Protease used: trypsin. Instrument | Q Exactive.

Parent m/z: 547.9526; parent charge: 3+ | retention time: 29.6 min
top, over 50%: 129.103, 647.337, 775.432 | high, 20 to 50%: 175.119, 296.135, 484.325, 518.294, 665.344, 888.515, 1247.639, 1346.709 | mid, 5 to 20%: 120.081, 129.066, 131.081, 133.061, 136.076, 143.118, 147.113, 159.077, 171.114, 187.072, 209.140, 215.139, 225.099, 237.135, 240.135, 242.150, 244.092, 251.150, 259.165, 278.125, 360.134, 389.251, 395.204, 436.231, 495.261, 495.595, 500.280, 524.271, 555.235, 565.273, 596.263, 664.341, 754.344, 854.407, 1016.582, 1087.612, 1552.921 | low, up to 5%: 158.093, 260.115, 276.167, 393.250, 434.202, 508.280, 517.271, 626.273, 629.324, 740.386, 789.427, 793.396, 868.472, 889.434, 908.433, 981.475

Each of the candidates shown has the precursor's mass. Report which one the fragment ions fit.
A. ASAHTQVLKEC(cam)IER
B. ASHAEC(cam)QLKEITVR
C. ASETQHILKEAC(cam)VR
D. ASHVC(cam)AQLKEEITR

ASHVC(cam)AQLKEEITR, listed as D. Matched ions (b and y): 2 for A, 4 for B, 2 for C and 16 for D.

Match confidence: secure, 99%
Labelled peaks: 647.337 = y5 | 775.432 = y6 | 888.515 = y7 | 1247.639 = y10 | 175.119 = y1 | 518.294 = y4 | 1346.709 = y11 | 665.344 = y11-17^2+ | 296.135 = b3 | 1087.612 = y9 | 389.251 = y3 | 159.077 = b2 | 555.235 = b5 | 242.150 = internal QL | 209.140 = internal HV-28 | 131.081 = a2 | 225.099 = internal SH | 237.135 = internal HV | 500.280 = y4-18 | 524.271 = y13^3+ | 395.204 = b4 | 1016.582 = y8 | 495.261 = y12^3+ | 360.134 = internal C(cam)AQ | 215.139 = internal IT | 158.093 = y1-17 | 626.273 = b6 | 629.324 = y5-18 | 276.167 = y2